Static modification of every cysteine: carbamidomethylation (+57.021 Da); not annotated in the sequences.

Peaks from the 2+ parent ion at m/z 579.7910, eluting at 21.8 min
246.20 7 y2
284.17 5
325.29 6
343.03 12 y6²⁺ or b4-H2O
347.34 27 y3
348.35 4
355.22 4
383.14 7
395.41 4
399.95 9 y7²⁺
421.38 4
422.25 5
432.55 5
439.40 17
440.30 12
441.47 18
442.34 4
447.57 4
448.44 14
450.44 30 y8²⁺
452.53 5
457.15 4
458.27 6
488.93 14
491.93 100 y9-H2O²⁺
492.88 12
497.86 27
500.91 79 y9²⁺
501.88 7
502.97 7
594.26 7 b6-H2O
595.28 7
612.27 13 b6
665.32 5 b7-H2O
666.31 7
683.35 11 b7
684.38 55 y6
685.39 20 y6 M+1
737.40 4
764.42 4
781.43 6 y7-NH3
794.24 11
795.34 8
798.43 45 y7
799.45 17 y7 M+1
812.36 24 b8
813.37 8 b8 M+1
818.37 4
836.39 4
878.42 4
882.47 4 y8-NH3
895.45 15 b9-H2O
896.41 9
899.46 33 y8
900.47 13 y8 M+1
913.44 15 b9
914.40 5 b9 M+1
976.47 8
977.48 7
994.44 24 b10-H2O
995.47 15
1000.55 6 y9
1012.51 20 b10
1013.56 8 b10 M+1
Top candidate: TGTTNHAETVK
Confidence: almost certain
Competing matches: none
Formula: C47H79N15O19 | Explained intensity: 69% | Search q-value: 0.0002 | Species: Bdellovibrio bacteriovorus

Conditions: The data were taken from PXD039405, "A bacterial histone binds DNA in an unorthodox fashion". Sample conditions: organism: Bdellovibrio bacteriovorus; material: cells; extract: sucrose gradient top fraction (soluble cytosolic proteins); method: LTQ Orbitrap Velos, CID, 120 min stepped gradient. Peptides were generated by digestion with trypsin. Ions fragmented via CID. The fragment scans are low resolution (about ±0.5 m/z).